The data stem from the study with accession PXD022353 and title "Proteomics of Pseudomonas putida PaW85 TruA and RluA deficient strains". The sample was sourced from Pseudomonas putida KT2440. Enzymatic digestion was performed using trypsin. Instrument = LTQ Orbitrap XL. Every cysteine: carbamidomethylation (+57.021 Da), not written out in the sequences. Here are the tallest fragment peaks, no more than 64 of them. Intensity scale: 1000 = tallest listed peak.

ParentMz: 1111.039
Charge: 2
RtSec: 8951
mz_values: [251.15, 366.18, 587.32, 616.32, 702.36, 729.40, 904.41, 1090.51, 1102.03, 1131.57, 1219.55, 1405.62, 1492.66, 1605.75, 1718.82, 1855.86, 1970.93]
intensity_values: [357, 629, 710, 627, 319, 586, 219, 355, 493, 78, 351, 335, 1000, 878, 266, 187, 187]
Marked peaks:
* 587.32 = y5+
* 702.36 = y6+ +D
* 904.41 = y8+ +SD
* 1090.51 = y10+ +SV
* 1219.55 = y11+ +E
* 1405.62 = y12+ +W
* 1492.66 = y13+ +S
* 1605.75 = y14+ +L
* 1718.82 = y15+ +L
* 1855.86 = y16+ +H
* 1970.93 = y17+ +D
* 251.15 = b2+ +HL
* 366.18 = b3+ +D
* 616.32 = b5+ +HL
* 729.40 = b6+ +L
* 1131.57 = b9+ +SWE
* 1102.03 = prec-H2O++
Putative peptide: HLDHLLSWESVSDDAVNQR (high, 99%)
Theoretical neutral mass: 2220.0560 Da | Cleavages seen: 11 of 18 | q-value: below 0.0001 | Protein: Histidinol dehydrogenase (hisD, P59400) | Precursor neutral mass: 2220.063 Da